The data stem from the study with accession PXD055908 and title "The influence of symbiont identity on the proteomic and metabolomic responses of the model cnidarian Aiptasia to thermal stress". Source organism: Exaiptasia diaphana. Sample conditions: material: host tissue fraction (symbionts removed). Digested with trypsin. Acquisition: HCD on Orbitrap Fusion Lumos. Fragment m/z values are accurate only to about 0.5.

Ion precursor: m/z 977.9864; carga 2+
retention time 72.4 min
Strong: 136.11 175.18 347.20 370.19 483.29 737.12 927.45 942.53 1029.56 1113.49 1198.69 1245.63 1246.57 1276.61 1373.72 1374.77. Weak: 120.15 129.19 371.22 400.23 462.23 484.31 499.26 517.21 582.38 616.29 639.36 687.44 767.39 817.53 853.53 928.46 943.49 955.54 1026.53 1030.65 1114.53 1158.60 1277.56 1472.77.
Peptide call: C(pyrocam)ILLVGASESPFHVDATR
Reliability: 0.70
Interpreted peaks: 175.18 y(1) | 347.20 y(3) | 462.23 y(4) | 942.53 y(8) | 1029.56 y(9) | 1158.60 y(10) | 1245.63 y(11) | 1373.72 y(13) | 687.44 y(13)^2+ | 1472.77 y(14) | 737.12 y(14)^2+ | 370.19 b(3) | 483.29 b(4) | 582.38 b(5) | 639.36 b(6) | 120.15 imm F | 371.22 b(3) 13C | 484.31 b(4) 13C | 943.49 y(8) 13C | 1030.65 y(9) 13C | 1246.57 y(11) 13C | 1374.77 y(13) 13C